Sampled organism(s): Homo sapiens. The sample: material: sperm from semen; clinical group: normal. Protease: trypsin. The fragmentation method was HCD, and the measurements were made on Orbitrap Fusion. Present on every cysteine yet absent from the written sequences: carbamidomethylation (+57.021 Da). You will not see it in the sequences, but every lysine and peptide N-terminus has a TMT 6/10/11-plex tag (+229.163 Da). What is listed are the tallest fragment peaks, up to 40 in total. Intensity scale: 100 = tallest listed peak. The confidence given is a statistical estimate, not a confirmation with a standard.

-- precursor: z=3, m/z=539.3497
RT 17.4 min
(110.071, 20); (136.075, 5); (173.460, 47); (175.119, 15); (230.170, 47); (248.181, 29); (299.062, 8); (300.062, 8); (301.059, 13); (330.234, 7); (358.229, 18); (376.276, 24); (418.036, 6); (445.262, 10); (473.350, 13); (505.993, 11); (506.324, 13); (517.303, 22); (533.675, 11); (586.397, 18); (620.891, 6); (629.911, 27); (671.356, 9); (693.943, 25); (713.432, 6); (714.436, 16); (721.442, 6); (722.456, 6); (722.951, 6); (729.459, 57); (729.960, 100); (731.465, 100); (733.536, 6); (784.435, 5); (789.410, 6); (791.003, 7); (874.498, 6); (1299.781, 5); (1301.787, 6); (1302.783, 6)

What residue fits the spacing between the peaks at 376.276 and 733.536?
It works out to 357.260, which fits lysine (K) with a TMT 6/10/11-plex tag (residue mass 357.258).

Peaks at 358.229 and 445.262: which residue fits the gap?
The separation is 87.033, consistent with serine (S) at residue mass 87.032.

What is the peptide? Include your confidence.
QSPELVKK (prob. 99%)

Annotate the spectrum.
230.170 [intact tag] | 629.911 [y(7) 2+] | 376.276 [y(1)] | 358.229 [b(1)] | 586.397 [y(6) 2+] | 473.350 [y(4) 2+] | 533.675 [precursor-NH3 3+] | 445.262 [b(2)] | 671.356 [b(4)] | 330.234 [a(1)] | 620.891 [b(7) 2+] | 733.536 [y(2)] | 784.435 [b(5)]